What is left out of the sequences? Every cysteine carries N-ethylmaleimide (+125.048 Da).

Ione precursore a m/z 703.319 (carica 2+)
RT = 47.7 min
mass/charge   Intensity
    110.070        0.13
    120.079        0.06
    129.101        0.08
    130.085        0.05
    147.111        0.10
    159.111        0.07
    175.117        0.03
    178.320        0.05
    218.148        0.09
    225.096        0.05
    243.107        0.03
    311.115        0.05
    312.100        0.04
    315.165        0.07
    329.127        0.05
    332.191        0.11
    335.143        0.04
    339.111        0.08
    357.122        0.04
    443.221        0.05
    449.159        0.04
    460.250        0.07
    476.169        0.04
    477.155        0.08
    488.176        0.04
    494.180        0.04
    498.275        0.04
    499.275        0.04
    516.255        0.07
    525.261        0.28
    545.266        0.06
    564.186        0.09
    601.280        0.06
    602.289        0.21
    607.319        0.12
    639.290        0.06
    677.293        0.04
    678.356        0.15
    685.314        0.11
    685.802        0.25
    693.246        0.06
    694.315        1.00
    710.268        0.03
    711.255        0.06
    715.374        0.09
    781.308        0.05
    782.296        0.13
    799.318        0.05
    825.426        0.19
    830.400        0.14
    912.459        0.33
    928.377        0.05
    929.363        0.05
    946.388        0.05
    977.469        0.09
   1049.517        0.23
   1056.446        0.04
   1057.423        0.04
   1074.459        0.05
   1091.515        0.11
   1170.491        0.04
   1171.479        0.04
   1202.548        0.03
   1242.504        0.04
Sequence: QCHSFAFQNAK
Match probability: 99%
Close rivals: none
Molecular formula: C62H88N18O18S
Explained intensity: 71%
Bonds covered: 10 of 10
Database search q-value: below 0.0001
Peptide ends: one end was not made by the enzyme
Residues whose order the peaks leave open: none
Fragment ions: 110.070 -> Imm-H, 120.079 -> Imm-F, 129.101 -> y1-H2O, 130.085 -> y1-NH3, 147.111 -> y1, 218.148 -> y2, 225.096 -> int. HS, 243.107 -> int. QN, 315.165 -> y3-NH3, 329.127 -> a2, 332.191 -> y3, 339.111 -> b2-H2O, 357.122 -> b2, 443.221 -> y4-NH3, 460.250 -> y4, 476.169 -> b3-H2O, 477.155 -> b3-NH3, 494.180 -> b3, 516.255 -> y9-H2O 2+, 525.261 -> y9 2+, 564.186 -> b4-NH3, 607.319 -> y5, 639.290 -> y10 2+, 678.356 -> y6, 694.315 -> precursor-H2O 2+, 710.268 -> b5-H2O, 711.255 -> b5-NH3, 781.308 -> b6-H2O, 782.296 -> b6-NH3, 799.318 -> b6, 825.426 -> y7, 912.459 -> y8, 928.377 -> b7-H2O, 929.363 -> b7-NH3, 946.388 -> b7, 1049.517 -> y9, 1056.446 -> b8-H2O, 1057.423 -> b8-NH3, 1242.504 -> b10-NH3

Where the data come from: Organisms in this study: Yarrowia lipolytica and Rhodotorula toruloides. Digested with trypsin. Note that fragmentation was by HCD.